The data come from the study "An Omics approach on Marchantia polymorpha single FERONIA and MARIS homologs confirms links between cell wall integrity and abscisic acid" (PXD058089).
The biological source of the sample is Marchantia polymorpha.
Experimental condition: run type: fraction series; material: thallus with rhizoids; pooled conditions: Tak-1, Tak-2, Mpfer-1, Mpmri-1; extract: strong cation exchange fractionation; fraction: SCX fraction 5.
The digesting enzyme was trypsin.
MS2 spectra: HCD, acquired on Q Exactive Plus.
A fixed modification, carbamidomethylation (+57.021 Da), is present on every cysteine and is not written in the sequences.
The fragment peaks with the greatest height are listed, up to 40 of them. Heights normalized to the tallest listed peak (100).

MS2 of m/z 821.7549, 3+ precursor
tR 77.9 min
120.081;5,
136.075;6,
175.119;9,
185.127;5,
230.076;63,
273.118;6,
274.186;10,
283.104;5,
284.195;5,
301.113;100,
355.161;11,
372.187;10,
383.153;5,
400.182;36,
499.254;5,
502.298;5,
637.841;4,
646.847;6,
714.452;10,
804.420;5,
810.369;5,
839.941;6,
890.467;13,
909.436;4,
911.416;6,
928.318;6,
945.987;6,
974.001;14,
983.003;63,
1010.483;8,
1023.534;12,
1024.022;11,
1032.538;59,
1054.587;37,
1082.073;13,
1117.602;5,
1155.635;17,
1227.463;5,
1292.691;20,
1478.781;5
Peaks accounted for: y1 175.119 | b2 230.076 | a3 273.118 | y2 274.186 | b3-H2O 283.104 | b3 301.113 | a4 372.187 | b4-NH3 383.153 | b4 400.182 | b5 499.254 | y4 502.298 | y11-H2O^2 637.841 | y11^2 646.847 | y6 714.452 | y14^2 804.420 | y15^2 839.941 | y16^2 890.467 | y17-NH3^2 945.987 | y18-H2O^2 974.001 | y18^2 983.003 | y19-H2O^2 1023.534 | y19-NH3^2 1024.022 | y19^2 1032.538 | y9 1054.587 | y20^2 1082.073 | y10 1155.635 | y11 1292.691 | y13 1478.781
Likeliest peptide: DNAVVGQTAESVHTPQDLVVEVR (prob. 0.99)
Modifications: none; Elemental formula: C104H171N31O38; Precursor error: +1.1 ppm; Intensity explained: 89%; Order taken from the database: D1-N2, G6-Q7, S11-V12, P15-D17, L18-V19, V20-E21